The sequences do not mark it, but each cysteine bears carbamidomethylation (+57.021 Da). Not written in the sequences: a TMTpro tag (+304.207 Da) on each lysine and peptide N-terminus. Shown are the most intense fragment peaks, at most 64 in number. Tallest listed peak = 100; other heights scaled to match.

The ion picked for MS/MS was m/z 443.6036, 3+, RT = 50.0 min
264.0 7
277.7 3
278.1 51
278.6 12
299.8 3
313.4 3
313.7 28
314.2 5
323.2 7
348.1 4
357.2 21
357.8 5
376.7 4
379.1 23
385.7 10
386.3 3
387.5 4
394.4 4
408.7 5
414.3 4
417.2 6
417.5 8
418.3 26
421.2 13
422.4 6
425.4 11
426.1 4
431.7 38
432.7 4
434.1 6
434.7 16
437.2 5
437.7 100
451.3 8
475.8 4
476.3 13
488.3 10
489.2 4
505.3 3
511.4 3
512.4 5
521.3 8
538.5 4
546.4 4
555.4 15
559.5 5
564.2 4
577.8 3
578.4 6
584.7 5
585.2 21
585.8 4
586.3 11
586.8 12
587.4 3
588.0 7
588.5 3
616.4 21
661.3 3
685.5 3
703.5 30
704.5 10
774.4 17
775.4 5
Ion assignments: 488.3 (y4); 616.4 (y6 +GA); 703.5 (y7 +S); 774.4 (y8 +A); 418.3 (b1 +L); 555.4 (b2 +H); 278.1 (b2²⁺); 313.7 (b3²⁺ +A); 357.2 (b4²⁺ +S); 385.7 (b5²⁺ +G); 421.2 (b6²⁺ +A); 521.3 (b8²⁺ +TV); 437.7 (p-H2O³⁺); 489.2 (y4 isotope); 704.5 (y7 isotope); 775.4 (y8 isotope)
Proposed peptides:
1. LHASGATVLR 99%
PTMs: only the fixed ones | Mass error: -0.5 ppm | Matched intensity: 52% | Backbone bonds with an ion: 7 of 9 | Observed mass: 1327.789 Da | Residues whose order the peaks leave open: T7-V8, L9-R10

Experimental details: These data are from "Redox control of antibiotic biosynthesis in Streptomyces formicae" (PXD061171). Sample source (organism): Streptomyces formicae. Conditions of this sample: material: whole-cell biomass; medium: SFM agar; time: 5 days growth. Cleaved with trypsin. Fragmentation: CID; instrument: Orbitrap Eclipse. Fragment m/z values are accurate only to about 0.5.